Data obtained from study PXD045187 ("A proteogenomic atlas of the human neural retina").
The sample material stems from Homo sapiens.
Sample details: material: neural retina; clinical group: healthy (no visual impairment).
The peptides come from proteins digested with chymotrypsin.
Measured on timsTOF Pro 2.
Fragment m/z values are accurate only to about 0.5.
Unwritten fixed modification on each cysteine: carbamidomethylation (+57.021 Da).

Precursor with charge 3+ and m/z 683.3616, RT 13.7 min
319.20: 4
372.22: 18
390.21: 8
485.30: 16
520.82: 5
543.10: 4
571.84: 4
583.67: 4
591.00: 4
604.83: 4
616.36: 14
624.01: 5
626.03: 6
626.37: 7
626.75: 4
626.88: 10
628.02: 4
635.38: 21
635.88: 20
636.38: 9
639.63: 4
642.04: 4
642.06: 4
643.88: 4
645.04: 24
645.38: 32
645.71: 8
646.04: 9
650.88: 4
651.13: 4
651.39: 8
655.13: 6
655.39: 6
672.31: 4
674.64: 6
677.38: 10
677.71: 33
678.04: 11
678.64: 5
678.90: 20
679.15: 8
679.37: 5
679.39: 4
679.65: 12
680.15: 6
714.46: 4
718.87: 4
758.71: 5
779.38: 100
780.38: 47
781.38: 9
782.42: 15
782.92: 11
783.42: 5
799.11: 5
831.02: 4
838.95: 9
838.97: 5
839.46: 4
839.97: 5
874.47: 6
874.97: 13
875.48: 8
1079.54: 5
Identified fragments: y3 319.20; b4 372.22; y7^2 390.21; b5 or b9^2 485.30; b10^2 520.82; b12^2 635.38; y18^3 645.38; parent-H2O^3 677.71; y7 779.38; y7+i 780.38; y14^2 782.42; y15^2 838.95; y16^2 874.97; y10 1079.54
Top hit: DGKAIKVEQATKPSFESGR - good, 90%
Mods: none
Molecular formula: C88H146N26O30
Monoisotopic mass: 2047.0698 Da
Mass error: -3.3 ppm
Matched intensity: 48%
Bonds covered: 8 of 18
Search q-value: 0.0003
Species: Homo sapiens
Precursor neutral mass: 2047.063 Da
Specificity: one end was not made by the enzyme
Residues whose order the peaks leave open: G2-K3, K6-Q9, T11-K12, P13-E16, S17-R19